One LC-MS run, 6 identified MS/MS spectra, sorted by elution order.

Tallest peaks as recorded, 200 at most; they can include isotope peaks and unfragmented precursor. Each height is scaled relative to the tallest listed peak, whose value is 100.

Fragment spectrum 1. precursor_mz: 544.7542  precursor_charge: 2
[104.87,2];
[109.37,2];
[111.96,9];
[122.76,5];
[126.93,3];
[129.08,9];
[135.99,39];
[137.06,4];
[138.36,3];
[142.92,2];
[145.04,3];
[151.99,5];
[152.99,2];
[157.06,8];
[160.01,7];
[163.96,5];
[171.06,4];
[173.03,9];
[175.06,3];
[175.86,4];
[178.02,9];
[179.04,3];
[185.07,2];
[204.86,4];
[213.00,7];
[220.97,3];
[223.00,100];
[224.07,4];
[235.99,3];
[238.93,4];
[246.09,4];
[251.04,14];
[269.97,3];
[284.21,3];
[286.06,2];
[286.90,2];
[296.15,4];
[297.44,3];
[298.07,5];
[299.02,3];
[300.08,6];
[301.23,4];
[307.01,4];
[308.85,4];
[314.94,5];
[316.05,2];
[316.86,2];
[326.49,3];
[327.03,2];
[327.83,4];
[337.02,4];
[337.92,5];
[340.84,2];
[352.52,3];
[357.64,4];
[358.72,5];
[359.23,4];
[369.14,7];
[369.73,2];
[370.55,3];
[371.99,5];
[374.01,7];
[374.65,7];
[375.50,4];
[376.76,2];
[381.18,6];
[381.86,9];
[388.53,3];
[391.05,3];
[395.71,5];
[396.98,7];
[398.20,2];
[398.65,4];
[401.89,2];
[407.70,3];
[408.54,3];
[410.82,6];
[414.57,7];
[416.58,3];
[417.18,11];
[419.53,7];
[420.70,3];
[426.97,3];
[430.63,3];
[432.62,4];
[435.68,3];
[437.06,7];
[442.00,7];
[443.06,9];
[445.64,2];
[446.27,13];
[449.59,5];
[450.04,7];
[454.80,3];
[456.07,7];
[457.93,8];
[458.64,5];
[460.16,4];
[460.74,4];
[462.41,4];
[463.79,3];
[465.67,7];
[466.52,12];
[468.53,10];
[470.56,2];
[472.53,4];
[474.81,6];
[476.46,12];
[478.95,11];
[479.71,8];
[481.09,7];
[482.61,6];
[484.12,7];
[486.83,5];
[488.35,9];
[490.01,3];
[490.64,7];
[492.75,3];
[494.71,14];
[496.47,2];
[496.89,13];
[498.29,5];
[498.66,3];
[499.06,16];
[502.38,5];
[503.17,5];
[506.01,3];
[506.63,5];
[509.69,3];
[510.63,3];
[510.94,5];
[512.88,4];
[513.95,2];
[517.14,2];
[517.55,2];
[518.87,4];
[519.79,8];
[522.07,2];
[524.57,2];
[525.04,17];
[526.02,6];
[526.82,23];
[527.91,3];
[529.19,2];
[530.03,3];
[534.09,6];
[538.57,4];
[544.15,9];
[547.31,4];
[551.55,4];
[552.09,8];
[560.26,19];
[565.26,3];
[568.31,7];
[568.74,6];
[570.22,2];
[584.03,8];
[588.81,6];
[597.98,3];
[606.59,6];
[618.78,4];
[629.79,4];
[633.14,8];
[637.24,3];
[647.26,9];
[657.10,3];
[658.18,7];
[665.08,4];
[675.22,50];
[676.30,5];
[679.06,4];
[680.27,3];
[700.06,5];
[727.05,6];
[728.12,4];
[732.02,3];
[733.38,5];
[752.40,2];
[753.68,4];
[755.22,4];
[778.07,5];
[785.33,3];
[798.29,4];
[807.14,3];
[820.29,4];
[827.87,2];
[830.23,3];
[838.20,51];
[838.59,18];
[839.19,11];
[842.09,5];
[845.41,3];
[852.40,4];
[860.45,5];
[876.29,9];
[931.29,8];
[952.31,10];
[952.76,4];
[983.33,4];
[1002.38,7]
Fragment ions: a2+ 223.00, y7+ 838.20, y6+ 675.22, Imm-Y 135.99, y5+ 560.26, b2+ 251.04, y1-H2O+ 157.06, y6+ M+1 676.30, y2+ 246.09, y3+ 359.23, y1+ 175.06, b4+ 529.19
Peptide: SYYDSNIAR (fairly confident, 95%)
Formula: C47H69N13O17
Residues the ladder does not order: S1-Y2, S5-N6

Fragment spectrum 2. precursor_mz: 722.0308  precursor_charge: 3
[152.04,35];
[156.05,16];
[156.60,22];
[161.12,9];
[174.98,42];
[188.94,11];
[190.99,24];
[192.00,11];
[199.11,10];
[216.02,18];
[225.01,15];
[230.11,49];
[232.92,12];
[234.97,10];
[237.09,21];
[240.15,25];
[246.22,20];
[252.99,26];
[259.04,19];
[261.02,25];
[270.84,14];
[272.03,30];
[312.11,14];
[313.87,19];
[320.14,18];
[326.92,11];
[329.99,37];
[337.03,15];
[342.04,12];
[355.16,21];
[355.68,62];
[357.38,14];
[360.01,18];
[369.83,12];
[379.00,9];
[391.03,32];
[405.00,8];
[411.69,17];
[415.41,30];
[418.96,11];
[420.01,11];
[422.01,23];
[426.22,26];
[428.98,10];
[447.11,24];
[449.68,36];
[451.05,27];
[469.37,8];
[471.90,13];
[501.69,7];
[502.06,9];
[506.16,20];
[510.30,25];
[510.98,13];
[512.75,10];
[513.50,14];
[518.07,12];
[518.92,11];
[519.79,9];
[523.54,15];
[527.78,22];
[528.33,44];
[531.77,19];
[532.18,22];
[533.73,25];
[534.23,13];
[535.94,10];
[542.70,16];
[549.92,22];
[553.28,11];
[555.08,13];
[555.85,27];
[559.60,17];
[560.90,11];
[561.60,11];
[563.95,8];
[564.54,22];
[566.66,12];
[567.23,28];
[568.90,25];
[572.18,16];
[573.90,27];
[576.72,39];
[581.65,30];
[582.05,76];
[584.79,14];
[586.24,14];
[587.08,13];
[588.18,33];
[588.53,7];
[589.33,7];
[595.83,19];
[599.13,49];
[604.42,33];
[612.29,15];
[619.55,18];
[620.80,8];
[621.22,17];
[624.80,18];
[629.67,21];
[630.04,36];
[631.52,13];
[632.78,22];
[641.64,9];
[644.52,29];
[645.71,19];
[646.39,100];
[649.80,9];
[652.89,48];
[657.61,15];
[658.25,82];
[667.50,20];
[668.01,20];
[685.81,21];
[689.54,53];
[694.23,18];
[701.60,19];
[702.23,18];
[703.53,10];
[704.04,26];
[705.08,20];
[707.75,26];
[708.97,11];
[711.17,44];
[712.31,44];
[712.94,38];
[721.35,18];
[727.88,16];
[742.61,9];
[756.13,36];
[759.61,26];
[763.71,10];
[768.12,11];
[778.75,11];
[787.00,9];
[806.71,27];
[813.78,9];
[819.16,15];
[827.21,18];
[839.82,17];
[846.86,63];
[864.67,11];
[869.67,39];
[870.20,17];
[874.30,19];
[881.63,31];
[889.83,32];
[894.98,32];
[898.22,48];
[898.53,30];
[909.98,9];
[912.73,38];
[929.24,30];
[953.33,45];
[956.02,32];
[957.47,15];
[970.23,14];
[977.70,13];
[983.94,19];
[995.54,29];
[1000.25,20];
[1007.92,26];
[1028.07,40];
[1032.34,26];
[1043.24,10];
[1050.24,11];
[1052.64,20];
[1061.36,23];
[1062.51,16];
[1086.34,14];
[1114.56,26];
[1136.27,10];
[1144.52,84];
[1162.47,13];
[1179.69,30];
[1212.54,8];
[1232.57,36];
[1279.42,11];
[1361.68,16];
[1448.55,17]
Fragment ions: b11++ 582.05, b2+ 230.11, b9+ 898.22, y1+ 174.98, b7+ 756.13, b9++ 449.68, y6+ 588.18, b20++ 995.54, b10+ 1061.36, y9+ 874.30, b8+ 827.21, b14+ 1448.55, b10+ M+1 1062.51, b11+ 1162.47, b8-H2O++ 405.00, y10++ 501.69
Peptide: TQAVRAEAAYTQASQGLGDAR (confident, 99%)
Formula: C89H146N30O33
Residues the ladder does not order: T1-Q2, A3-E7, A13-S14, G16-A20

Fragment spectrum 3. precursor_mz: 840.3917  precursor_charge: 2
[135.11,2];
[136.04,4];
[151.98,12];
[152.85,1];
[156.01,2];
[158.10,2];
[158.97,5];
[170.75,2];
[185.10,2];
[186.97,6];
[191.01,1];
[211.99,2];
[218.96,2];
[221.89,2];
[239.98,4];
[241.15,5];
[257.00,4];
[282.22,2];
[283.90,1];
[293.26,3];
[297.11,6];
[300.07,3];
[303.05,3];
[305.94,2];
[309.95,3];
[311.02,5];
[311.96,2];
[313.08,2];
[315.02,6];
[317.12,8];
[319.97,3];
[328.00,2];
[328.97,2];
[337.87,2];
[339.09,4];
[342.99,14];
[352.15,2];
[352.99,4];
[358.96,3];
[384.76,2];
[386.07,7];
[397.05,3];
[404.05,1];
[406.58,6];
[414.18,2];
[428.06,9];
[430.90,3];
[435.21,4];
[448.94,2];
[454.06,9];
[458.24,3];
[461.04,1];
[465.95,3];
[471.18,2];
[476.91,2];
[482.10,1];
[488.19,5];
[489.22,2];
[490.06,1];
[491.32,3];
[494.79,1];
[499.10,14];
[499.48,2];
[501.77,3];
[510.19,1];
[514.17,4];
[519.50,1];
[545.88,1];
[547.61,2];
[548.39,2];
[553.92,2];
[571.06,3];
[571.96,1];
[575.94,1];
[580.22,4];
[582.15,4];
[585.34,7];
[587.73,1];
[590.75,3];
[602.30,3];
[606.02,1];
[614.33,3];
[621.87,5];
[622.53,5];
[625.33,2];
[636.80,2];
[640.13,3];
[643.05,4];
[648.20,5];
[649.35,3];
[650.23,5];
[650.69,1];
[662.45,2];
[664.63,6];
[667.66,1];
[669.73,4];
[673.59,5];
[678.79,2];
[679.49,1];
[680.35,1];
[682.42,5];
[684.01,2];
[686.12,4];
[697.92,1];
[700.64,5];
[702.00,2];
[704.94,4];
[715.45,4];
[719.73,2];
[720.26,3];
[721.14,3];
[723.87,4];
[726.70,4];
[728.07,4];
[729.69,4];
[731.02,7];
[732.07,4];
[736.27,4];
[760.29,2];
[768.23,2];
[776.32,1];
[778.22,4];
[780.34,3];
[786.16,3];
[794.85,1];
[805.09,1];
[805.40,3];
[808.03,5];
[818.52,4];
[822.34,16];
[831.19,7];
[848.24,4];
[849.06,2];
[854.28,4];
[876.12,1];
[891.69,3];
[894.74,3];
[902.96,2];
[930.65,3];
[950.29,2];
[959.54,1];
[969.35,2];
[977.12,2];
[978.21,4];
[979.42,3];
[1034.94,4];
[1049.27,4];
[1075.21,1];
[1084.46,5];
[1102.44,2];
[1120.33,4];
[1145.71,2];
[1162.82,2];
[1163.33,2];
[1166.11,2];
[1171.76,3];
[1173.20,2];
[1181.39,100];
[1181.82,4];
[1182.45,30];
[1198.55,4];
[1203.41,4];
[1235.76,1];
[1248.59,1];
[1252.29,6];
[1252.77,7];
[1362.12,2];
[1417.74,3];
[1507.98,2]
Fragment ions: y11+ 1181.39, y8+ 822.34, b5+ 499.10, b4+ 428.06, y2-NH3+ 186.97, y3-H2O+ 315.02, y6+ 650.23, y10+ 1084.46, y7+ 721.14, b3+ 300.07, y11-H2O+ 1163.33
Peptide: LGEQAPDFTADTTEGK (fairly confident, 90%)
Formula: C71H110N18O29
Residues the ladder does not order: L1-E3, D7-F8, D11-K16

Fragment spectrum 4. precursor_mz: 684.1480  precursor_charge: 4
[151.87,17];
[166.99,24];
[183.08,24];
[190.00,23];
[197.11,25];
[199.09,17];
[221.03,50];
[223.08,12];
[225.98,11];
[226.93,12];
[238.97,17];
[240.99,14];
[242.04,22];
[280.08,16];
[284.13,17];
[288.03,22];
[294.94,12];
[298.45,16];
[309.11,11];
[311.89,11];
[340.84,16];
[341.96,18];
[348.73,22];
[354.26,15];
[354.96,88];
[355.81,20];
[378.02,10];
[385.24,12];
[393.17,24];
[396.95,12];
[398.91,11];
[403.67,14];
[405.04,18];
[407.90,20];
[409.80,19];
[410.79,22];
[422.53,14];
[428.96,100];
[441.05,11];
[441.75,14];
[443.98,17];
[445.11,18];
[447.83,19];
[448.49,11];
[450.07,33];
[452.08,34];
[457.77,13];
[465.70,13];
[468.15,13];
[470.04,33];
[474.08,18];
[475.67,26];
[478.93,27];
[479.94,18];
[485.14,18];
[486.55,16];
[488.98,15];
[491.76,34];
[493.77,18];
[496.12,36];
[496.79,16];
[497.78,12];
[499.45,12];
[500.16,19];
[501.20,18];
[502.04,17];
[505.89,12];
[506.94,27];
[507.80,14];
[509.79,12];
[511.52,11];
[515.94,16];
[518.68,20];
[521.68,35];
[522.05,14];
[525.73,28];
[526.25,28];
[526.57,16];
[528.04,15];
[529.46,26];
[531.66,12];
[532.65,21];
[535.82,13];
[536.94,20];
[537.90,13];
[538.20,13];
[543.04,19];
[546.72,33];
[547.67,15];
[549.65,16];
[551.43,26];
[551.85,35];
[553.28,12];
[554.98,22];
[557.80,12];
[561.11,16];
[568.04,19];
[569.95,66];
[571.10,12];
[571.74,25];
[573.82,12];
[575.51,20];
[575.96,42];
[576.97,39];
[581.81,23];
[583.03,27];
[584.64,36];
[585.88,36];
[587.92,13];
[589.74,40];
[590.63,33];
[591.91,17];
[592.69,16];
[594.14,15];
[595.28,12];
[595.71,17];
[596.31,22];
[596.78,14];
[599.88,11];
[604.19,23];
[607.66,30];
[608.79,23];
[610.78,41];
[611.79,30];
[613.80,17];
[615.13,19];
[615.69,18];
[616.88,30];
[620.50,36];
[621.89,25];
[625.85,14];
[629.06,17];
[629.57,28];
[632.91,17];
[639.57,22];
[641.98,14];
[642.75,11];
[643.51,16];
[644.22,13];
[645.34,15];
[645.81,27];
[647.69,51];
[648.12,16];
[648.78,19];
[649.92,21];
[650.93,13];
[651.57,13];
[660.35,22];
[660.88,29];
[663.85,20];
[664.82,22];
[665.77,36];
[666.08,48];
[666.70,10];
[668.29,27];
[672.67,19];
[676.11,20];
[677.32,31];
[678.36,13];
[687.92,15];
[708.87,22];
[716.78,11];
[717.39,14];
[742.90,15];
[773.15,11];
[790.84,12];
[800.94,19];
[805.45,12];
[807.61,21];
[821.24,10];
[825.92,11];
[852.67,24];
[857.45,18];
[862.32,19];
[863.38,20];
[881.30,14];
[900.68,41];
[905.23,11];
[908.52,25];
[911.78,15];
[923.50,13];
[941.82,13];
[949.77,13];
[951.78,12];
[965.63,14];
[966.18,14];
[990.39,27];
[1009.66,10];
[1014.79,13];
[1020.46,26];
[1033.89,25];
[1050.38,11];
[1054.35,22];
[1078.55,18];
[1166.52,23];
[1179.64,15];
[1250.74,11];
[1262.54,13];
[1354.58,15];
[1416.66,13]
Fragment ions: y4+ 450.07, y6+ 677.32, y10+ 1020.46, b5+ 551.43, y3+ 393.17, b2+ 242.04, b14++ 800.94, y8+ 862.32, y18++ 949.77, y6+ M+1 678.36, y7+ 805.45
Peptide: LKPVLERQELLIAPISAGQQVGM[Oxidation]VK (fairly confident, 90%)
Formula: C122H213N33O35S
Residues the ladder does not order: L1-K2, P3-L5, E6-R7, Q8-P14, S16-A17, Q20-V21, M23-K25

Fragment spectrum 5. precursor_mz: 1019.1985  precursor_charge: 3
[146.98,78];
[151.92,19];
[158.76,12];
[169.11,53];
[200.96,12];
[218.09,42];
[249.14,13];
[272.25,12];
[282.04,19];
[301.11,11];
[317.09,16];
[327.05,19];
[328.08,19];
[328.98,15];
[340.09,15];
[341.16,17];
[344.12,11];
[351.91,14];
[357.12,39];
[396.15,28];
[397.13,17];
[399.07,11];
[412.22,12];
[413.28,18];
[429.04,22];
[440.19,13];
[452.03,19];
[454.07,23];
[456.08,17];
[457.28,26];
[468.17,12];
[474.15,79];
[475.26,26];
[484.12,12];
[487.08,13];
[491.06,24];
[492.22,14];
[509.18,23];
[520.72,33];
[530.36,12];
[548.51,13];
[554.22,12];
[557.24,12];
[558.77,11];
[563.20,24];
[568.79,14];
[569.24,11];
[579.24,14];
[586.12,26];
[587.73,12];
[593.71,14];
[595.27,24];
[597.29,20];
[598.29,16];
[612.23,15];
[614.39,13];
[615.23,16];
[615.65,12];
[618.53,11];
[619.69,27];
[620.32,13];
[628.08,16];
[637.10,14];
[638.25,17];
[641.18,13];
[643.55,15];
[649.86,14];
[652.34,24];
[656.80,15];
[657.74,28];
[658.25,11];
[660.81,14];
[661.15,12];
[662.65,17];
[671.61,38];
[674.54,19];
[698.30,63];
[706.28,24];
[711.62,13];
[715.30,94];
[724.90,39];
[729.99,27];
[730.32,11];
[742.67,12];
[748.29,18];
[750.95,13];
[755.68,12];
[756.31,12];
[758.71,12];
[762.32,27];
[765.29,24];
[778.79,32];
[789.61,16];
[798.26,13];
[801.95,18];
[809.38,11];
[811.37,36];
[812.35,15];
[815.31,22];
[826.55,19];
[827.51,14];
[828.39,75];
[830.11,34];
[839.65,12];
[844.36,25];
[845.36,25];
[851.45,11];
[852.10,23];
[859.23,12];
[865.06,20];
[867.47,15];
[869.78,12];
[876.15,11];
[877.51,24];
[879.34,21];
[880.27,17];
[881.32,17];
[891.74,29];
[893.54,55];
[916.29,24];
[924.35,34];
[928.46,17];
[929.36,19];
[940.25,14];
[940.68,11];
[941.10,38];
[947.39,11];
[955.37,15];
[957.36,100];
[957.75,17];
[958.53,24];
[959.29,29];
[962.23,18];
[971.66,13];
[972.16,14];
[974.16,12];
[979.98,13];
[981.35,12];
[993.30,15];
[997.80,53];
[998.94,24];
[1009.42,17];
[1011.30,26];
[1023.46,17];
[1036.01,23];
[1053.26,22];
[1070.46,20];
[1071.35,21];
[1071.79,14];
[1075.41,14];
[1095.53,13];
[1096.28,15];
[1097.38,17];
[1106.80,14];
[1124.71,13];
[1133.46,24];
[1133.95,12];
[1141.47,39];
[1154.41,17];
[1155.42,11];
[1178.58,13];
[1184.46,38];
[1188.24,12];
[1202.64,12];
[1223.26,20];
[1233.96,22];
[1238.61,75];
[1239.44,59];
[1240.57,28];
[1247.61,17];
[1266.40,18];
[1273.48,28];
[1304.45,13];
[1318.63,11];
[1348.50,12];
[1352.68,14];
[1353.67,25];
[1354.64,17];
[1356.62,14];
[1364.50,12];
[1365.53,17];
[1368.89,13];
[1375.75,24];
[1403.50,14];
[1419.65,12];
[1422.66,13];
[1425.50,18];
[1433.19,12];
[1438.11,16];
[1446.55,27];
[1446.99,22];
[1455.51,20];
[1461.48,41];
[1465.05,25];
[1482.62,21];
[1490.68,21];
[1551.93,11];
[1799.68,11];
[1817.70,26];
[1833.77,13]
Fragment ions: y8+ 957.36, y6+ or b7+ 715.30, y4+ 474.15, y1+ 146.98, y11+ 1238.61, b8+ 828.39, y6-NH3+ or b7-NH3+ 698.30, y11+ M+1 1239.44, y2+ 218.09, b14+ 1461.48, y10+ 1141.47, b8-NH3+ 811.37, b15-H2O++ 778.79, b12+ 1273.48, y4+ M+1 475.26, b17+ 1817.70, b5+ 457.28, y7+ 844.36, y9+ 1070.46, b9+ 929.36, y3-H2O+ 328.08, b8-NH3+ M+1 812.35, y12+ 1352.68, b5-NH3+ 440.19, b2+ or y2-NH3+ 200.96, b6-NH3+ or y5-H2O+ 569.24
Peptide: SLAKGEEITQDTSTLENPAILEQLKQAQ (confident, 99%)
Formula: C130H219N35O49
Residues the ladder does not order: S1-G5, E6-I8, Q10-T12, S13-T14, L15-E16, E22-L24, K25-Q26

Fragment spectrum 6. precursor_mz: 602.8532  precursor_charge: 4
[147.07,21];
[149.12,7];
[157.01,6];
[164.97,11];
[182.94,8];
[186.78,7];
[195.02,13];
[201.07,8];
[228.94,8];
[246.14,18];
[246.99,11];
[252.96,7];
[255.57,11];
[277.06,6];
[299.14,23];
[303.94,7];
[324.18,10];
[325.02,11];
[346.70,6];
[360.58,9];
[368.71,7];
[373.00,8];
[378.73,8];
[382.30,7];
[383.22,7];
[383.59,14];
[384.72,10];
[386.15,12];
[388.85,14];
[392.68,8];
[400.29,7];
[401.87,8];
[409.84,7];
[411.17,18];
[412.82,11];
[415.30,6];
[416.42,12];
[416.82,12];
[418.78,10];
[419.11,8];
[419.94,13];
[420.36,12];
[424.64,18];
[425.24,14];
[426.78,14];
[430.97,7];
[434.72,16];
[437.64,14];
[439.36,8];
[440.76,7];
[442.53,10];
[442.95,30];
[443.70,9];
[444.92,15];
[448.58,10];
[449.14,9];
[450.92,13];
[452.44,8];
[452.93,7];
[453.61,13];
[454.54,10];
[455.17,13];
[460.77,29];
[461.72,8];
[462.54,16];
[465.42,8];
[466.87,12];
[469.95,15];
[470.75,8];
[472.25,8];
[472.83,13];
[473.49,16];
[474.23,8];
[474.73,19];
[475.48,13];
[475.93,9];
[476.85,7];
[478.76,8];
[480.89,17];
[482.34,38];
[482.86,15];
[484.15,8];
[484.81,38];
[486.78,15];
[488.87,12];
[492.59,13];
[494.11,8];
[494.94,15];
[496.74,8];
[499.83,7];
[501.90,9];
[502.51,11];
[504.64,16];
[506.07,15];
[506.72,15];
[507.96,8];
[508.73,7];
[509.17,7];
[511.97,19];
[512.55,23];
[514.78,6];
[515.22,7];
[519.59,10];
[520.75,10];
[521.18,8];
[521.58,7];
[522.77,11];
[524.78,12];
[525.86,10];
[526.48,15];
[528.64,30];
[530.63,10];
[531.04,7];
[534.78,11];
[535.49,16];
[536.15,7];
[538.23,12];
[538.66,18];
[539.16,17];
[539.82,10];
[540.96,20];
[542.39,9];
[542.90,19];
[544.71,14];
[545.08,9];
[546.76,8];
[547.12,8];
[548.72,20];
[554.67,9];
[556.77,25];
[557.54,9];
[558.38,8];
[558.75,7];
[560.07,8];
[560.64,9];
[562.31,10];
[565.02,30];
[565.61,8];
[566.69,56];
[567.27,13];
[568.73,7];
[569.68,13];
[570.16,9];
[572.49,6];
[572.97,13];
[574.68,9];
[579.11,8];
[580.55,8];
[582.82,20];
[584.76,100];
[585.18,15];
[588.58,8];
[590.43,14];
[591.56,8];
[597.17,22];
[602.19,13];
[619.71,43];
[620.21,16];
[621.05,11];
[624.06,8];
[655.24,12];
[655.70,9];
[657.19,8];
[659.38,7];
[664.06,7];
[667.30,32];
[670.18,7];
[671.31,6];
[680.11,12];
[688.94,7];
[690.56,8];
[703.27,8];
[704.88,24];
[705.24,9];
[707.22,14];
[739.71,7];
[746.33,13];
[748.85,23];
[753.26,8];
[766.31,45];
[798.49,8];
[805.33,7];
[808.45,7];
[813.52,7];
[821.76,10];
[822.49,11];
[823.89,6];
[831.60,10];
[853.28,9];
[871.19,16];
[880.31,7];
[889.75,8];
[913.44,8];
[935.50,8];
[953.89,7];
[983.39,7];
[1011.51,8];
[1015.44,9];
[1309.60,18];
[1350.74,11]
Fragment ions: b8+ 766.31, y11++ 619.71, b7+ 667.30, y13++ 704.88, y1+ 147.07, y12+ 1309.60, y2+ 246.14, b5+ 425.24, b6+ 538.23, b9+ 913.44, y7+ 798.49, y4+ 474.23, y9+ 1011.51
Peptide: AGKAPIEVFSVAINNVKPVVEVK (confident, 99%)
Formula: C111H186N28O31
Residues the ladder does not order: A1-P5, I13-N14, N15-V16, K17-V19, V20-E21

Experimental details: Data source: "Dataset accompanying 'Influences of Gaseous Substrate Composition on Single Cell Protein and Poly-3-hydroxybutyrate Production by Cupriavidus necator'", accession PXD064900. The sample derives from Cupriavidus necator H16. The peptides come from proteins digested with trypsin. Instrument | Orbitrap Fusion Lumos. MS2 resolution: low (0.5 m/z tolerance).